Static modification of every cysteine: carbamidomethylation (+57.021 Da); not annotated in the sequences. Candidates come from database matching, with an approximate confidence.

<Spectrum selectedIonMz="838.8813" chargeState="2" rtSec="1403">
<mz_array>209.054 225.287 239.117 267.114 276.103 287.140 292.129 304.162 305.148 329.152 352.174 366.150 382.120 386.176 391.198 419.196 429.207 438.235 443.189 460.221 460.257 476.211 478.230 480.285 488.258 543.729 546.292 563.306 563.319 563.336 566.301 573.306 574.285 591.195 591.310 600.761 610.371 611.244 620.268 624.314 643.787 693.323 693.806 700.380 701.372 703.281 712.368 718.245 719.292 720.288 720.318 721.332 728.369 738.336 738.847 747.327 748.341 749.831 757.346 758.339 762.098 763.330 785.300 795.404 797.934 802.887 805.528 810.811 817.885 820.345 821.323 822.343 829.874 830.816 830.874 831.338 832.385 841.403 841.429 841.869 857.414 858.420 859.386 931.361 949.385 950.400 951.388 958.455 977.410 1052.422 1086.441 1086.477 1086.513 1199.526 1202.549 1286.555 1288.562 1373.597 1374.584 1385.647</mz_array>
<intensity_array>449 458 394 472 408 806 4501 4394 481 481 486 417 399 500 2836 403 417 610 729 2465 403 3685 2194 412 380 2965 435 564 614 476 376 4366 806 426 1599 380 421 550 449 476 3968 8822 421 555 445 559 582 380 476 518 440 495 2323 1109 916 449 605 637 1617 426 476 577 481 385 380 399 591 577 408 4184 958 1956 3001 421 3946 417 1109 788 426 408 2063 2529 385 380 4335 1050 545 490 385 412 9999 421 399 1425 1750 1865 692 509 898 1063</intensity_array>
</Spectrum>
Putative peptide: YQVSIHETQDGDER (0.50); YQVSLHETQDGDER (0.50)
Precursor neutral mass: 1675.748 Da
Explained peaks for the leading candidate: 287.140 y2-NH3; 292.129 b2; 304.162 y2; 391.198 b3; 419.196 y3; 429.207 b7++; 460.221 b4-H2O; 476.211 y4; 478.230 b4; 543.729 y9++; 563.319 a5; 573.306 b5-H2O; 574.285 b5-NH3; 591.310 b5; 643.787 y11++; 693.323 y12++; 700.380 a6; 719.292 y6; 728.369 b6; 748.341 y13-H2O++; 757.346 y13++; 820.345 y7; 829.874 precursor-H2O++; 857.414 b7; 931.361 y8-H2O; 949.385 y8; 958.455 b8; 1086.441 y9; 1086.513 b9; 1199.526 y10; 1286.555 y11; 1373.597 b12; 1385.647 y12

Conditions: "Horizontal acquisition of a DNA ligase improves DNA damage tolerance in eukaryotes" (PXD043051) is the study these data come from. This sample is of Adineta vaga origin. Bdelloid rotifer Adineta vaga was exposed to X-ray radiation and its soluble proteome was compared with non-irradiated animals at several times after irradiation. The aim was to find proteins induced by ionizing radiation, such as a horizontally acquired DNA ligase. Recorded for this sample: material: whole animal soluble protein extract. Protease used: trypsin. For these measurements the instrument was timsTOF Pro.